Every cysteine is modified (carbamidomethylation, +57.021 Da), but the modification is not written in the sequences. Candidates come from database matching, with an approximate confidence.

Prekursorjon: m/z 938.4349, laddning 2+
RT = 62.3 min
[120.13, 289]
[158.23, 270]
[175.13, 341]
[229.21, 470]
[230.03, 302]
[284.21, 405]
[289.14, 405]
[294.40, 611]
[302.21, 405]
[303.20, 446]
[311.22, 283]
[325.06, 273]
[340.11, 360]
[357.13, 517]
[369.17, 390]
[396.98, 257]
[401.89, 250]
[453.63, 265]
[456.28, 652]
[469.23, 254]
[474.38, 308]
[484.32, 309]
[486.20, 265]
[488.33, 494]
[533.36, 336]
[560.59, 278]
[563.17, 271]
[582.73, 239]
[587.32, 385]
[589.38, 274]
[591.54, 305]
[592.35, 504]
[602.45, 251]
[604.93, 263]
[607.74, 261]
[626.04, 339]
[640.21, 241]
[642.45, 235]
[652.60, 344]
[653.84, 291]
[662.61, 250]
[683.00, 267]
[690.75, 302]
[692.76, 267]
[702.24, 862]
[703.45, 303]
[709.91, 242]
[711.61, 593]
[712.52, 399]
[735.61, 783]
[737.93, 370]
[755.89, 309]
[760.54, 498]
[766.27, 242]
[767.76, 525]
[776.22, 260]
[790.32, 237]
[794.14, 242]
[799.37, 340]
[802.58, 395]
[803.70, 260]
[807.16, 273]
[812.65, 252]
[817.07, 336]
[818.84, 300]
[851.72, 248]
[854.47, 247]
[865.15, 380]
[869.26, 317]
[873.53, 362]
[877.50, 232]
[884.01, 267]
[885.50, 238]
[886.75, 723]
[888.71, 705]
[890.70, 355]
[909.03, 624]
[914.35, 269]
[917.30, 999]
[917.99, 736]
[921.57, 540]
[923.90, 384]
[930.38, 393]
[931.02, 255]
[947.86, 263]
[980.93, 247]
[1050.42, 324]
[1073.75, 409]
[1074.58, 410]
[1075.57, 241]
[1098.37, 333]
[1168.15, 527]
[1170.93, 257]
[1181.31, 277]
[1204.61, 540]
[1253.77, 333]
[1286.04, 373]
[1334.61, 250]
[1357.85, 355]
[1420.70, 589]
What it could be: {"(+43.01)-GGAQVSEMHCNFLINR": "90%"}
Calculated mass: 1874.8516 Da
Matched intensity: 16%
Bonds covered: 9 of 15
Protein match: UDP-N-acetylenolpyruvoylglucosamine reductase (murB, A9VWV7)
Species: Methylorubrum extorquens
Observed mass: 1874.855 Da
Order not shown by the fragments: G2-A3, S6-E7, H9-N11, F12-I14
Assignments:
  120.13 immonium F
  158.23 b2 or y1-NH3
  175.13 y1
  229.21 b3
  289.14 y2
  357.13 b4
  456.28 b5
  662.61 y5
  760.54 y12++
  888.71 y15++
  1073.75 y8
  1204.61 y9
  1420.70 y11

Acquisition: Species sampled: Methylorubrum extorquens PA1. The sample: strain: PA1; material: bacterial cells. The sample was digested using trypsin. Instrument used: Orbitrap Fusion. Fragmentation used: HCD. The fragment scans are low resolution (about ±0.5 m/z).